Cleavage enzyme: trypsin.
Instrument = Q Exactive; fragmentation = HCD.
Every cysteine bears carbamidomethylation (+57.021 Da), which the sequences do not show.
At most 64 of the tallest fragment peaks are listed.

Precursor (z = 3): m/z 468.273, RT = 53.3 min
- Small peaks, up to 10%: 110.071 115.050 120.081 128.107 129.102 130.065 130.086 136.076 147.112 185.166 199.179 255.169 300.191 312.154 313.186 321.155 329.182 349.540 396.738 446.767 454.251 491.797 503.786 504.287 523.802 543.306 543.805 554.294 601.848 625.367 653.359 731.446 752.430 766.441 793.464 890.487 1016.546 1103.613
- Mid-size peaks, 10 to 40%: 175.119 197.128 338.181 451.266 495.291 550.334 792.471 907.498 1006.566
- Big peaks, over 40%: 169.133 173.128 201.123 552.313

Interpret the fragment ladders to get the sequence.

Precursor record: m/z 468.273 | charge 3+ | neutral mass 1401.797 Da.

The y series is read from the C-terminus and starts from water plus a proton (19.018):
y1 175.119: +156.101 = R
y2 338.181: +163.062 = Y
y3 451.266: +113.085 = L/I
y4 550.334: +99.068 = V
y(n) 792.471: +242.137 = maybe E + L/I, or K + N; order not shown
y(n) 907.498: +115.027 = D
y(n) 1006.566: +99.068 = V
y(n) 1103.613: +97.047 = P
From the final y ion to the full peptide (MH+): 299.19 = a stretch that the mass alone does not identify

In the b series, reading runs from the N-terminus and begins at a proton (1.007):
b2 201.123: +200.116 = maybe L/I + S, or T + V; order not shown
b3 300.191: +99.068 = V

From these steps alone: <gap 200.116>VPVD<gap 242.137>VLYR. I and L are not distinguished.

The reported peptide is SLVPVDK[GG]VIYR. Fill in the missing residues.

200.116: SL, 200.116 by calculation
242.137: K[GG], 242.138 by calculation
Total: 1401.798 Da calculated, 1401.797 Da from the precursor.

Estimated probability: 0.99
Annotated peaks:
175.119 → y(1)
338.181 → y(2)
451.266 → y(3)
550.334 → y(4)
792.471 → y(5)
396.738 → y(5)^2
907.498 → y(6)
454.251 → y(6)^2
1006.566 → y(7)
503.786 → y(7)^2
1103.613 → y(8)
552.313 → y(8)^2
601.848 → y(9)^2
201.123 → b(2)
300.191 → b(3)
321.155 → y(2)-NH3
543.306 → y(8)-H2O^2
543.805 → y(8)-NH3^2
173.128 → a(2)
169.133 → internal VP-CO
197.128 → internal VP
312.154 → internal PVD
554.294 → internal PVDK[GG]
653.359 → internal PVDK[GG]V
766.441 → internal PVDK[GG]VI
136.076 → imm Y
504.287 → y(7)^2 isotope